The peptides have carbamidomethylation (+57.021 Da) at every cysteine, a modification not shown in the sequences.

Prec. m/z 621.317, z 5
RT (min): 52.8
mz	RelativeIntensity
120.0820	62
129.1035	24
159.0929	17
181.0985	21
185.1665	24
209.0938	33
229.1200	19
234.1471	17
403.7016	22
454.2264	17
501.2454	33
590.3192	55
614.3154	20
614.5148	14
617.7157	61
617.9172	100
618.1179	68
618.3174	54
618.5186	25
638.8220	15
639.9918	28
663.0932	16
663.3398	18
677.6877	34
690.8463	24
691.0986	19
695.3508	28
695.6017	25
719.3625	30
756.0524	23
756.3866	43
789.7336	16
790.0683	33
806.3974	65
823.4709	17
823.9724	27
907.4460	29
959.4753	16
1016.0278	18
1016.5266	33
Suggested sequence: QPVEVDHDQLEQFRTLLFTSEGEKEK (confidence 60%)
Precursor neutral mass: 3101.549 Da
Marked peaks:
imm. F 120.0820
y1-H2O 129.1035
b2-NH3 209.0938
internal VE 229.1200
y7²⁺ 403.7016
y5 590.3192
precursor-H2O⁵⁺ 617.7157
precursor-NH3⁵⁺ 617.9172
precursor-NH3⁵⁺ isotope 618.1179
precursor-NH3⁵⁺ 2nd isotope 618.3174
precursor-NH3⁵⁺ 3rd isotope 618.5186
y6 719.3625
y7 806.3974
y8 907.4460
b16-H2O²⁺ 959.4753
b17-H2O²⁺ 1016.0278
b17-NH3²⁺ 1016.5266

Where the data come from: The analysed material came from Homo sapiens. Peptides were produced with trypsin as the protease. Fragmentation type: HCD.